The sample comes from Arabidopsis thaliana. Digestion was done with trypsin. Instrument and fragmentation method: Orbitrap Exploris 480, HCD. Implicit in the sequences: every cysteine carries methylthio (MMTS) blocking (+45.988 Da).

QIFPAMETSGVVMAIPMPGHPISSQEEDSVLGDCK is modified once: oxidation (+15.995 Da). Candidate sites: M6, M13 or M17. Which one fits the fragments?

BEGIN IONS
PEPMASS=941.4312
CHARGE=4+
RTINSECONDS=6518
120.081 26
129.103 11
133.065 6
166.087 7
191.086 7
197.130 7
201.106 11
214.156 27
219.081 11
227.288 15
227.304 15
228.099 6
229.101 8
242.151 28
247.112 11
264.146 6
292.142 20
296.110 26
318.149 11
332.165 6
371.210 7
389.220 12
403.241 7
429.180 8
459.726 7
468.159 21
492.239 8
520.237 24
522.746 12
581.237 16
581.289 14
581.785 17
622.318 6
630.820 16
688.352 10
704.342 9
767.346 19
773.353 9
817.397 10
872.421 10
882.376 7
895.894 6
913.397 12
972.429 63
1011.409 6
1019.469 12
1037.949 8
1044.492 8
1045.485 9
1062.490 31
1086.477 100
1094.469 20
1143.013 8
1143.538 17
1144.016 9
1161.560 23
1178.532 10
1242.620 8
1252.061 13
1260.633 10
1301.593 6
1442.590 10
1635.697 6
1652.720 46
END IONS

The evidence from y20^2 at 1086.477, y21^2 at 1143.013 and y22^2 at 1178.532 fits M13 and not M17. What is seen for b10 at 1062.490, b11 at 1161.560 and y23^2 at 1252.061 fits M13 and does not fit M6. The position is M13, as in QIFPAMETSGVVM[Oxidation]AIPMPGHPISSQEEDSVLGDCK.

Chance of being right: 0.99
What each peak is: y2 at 296.110 | y4 at 468.159 | y5 at 581.237 | y7 at 767.346 | y8 at 882.376 | y9 at 1011.409 | y13 at 1442.590 | y15 at 1652.720 | y18^2 at 972.429 | y19^2 at 1037.949 | y20^2 at 1086.477 | y21^2 at 1143.013 | y22^2 at 1178.532 | y23^2 at 1252.061 | y24^2 at 1301.593 | b2 at 242.151 | b3 at 389.220 | b6 at 688.352 | b7 at 817.397 | b10 at 1062.490 | b11 at 1161.560 | b12 at 1260.633 | y1-18 at 129.103 | y15-17 at 1635.697 | b3-18 at 371.210 | b10-18 at 1044.492 | b12-18 at 1242.620 | a2 at 214.156 | int. M[Oxidation]A-28 at 191.086 | int. PM-28 at 201.106 | int. M[Oxidation]A at 219.081 | int. PM at 229.101 | int. VM[Oxidation] at 247.112 | int. PGH at 292.142 | int. VM[Oxidation]A at 318.149 | int. M[Oxidation]AI at 332.165 | int. PAME at 429.180 | int. PMPGH at 520.237 | imm F at 120.081